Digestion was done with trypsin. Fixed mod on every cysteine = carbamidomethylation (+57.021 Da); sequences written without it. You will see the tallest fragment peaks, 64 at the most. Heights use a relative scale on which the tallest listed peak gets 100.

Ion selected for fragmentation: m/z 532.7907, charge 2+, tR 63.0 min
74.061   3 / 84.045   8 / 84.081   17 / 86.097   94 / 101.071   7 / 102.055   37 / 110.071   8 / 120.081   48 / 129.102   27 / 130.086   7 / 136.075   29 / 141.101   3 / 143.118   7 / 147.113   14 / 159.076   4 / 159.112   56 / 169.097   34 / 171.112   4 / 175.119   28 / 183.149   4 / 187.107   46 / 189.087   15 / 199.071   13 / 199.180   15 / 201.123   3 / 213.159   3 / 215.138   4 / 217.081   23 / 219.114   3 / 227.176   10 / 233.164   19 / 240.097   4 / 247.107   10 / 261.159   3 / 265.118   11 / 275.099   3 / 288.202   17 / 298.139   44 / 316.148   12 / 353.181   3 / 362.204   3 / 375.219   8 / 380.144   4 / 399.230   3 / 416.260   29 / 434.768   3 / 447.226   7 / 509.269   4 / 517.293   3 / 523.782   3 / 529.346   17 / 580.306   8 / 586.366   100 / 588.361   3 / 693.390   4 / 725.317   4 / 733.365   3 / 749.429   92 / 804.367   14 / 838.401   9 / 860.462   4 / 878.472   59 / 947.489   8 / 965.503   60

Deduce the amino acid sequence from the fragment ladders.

The precursor at m/z 532.7907, charge 2+, has a neutral mass of 1063.567 Da.

The y series goes from the C-terminus, and its starting value is water plus a proton (19.018):
y1 175.119: +156.101 = R
y2 288.202: +113.083 = L/I
y3 416.260: +128.058 = Q
y4 529.346: +113.086 = L/I
y5 586.366: +57.020 = G
y6 749.429: +163.063 = Y
y7 878.472: +129.043 = E
y8 965.503: +87.031 = S
What remains between the final y ion and the whole peptide (MH+)? 99.07 = V

b series, read from the N-terminus, starting from a proton (1.007):
b2 187.107: +186.100 = maybe S + V; order not shown
b3 316.148: +129.041 = E

The match is VSEYGLQLR (calculated mass 1063.566 Da). The mass differences alone cannot distinguish L from I.

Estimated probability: 99%
Fragment matches: y1 (175.119) | y2 (288.202) | y3 (416.260) | y4 (529.346) | y5 (586.366) | y6 (749.429) | y6++ (375.219) | y7 (878.472) | y8 (965.503) | b2 (187.107) | b3 (316.148) | y3-NH3 (399.230) | y7-H2O (860.462) | y8-H2O (947.489) | b2-H2O (169.097) | b3-H2O (298.139) | a2 (159.112) | precursor-H2O++ (523.782) | int GL-CO (143.118) | int GL (171.112) | int SE-CO (189.087) | int SE-H2O (199.071) | int SE (217.081) | int SEY (380.144) | imm. E-H2O (84.045) | imm. L/I (86.097) | imm. Q (101.071) | imm. E (102.055) | imm. Y (136.075)